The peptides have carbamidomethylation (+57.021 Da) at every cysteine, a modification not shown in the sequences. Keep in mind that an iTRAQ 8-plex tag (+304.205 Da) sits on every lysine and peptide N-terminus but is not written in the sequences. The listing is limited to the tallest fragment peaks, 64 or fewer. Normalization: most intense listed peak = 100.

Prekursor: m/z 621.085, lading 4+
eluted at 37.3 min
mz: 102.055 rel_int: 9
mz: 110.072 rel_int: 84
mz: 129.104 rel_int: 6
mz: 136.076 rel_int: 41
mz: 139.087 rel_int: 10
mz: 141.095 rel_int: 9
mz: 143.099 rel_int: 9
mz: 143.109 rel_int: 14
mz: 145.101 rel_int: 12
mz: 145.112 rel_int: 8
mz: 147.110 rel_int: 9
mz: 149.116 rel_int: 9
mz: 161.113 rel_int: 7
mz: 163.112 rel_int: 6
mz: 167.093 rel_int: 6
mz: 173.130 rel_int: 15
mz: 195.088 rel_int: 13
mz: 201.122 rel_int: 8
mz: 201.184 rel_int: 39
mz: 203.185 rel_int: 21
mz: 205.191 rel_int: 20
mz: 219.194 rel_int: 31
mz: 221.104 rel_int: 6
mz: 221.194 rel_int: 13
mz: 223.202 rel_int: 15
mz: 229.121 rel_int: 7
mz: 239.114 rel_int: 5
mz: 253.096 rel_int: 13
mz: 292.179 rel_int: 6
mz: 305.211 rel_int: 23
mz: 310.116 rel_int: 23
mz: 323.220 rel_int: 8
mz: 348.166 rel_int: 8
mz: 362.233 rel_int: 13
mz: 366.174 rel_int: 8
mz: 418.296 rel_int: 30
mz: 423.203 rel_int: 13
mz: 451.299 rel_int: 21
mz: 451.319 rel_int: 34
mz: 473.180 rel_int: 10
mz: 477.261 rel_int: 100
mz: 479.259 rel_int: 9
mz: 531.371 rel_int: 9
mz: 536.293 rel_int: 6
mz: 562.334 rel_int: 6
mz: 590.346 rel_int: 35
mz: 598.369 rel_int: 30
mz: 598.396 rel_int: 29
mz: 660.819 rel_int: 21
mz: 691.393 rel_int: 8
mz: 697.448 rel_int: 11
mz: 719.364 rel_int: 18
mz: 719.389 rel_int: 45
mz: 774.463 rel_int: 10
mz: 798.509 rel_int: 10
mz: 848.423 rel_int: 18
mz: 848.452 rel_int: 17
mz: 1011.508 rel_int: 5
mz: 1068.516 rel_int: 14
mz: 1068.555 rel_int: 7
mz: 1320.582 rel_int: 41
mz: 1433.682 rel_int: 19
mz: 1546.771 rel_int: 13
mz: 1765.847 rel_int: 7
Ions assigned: y1 +K (451.319), y2 +F (598.396), y3 +V (697.448), y4 +T (798.509), b1 +G (362.233), b2 +D (477.261), b3 +L (590.346), b4 +E (719.389), b5 +E (848.423), b6 +Y (1011.508), b7 +G (1068.516), b9 +HD (1320.582), b10 +L (1433.682), b11 +L (1546.771), a4 (691.393), GH-CO internal (167.093), TV-CO internal (173.130), GH internal (195.088), TV internal (201.122), HT-H2O internal (221.104), HT internal (239.114), HD internal (253.096), GHD internal (310.116), HDL internal (366.174), YGHD internal (473.180), HDLL internal (479.259), E immonium (102.055), H immonium (110.072), Y immonium (136.076), cleaved tag (305.211)
Putative peptide: GDLEEYGHDLLHTVFK (99%)
Mods: only the fixed ones | Calculated mass: 2480.3161 Da | Bonds covered: 14 of 15 | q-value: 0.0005 | Taxon: Felis catus | Precursor neutral mass: 2480.311 Da | Order not fixed by the main ion series: H8-D9

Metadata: The sample was taken from Felis catus. Conditions of this sample: time: 7 days post-infection. Protein cleavage by trypsin. The instrument was TripleTOF 5600.